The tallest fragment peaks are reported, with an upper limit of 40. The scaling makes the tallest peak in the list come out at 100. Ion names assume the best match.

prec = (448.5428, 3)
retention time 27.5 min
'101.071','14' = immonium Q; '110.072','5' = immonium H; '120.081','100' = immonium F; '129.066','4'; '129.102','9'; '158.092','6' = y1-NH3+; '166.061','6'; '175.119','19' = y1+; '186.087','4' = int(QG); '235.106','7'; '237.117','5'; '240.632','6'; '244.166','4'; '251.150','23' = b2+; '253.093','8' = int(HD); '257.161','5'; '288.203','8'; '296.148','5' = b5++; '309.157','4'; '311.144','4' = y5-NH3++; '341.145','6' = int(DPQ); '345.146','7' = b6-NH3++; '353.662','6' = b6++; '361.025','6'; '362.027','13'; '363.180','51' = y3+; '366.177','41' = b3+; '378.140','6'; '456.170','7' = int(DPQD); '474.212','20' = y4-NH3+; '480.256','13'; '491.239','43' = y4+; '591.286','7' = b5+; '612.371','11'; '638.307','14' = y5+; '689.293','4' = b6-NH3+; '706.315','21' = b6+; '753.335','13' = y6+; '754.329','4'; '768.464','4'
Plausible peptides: {"IHDPQDFQGMR": "99%"}
Modified residues: none | Monoisotopic mass: 1342.6088 Da | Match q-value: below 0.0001 | Protein: Methionine aminopeptidase (map, A1B3H7) | Protein positions: 22-32 | Precursor neutral mass: 1342.607 Da | Stretches of unproven order: I1-H2, P4-Q5, G9-M10

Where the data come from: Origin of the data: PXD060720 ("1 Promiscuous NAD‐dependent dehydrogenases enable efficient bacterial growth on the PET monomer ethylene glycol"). Sample from Paracoccus denitrificans SD1. enzyme=trypsin. Mass spectrometer Orbitrap Exploris 480, fragmentation HCD.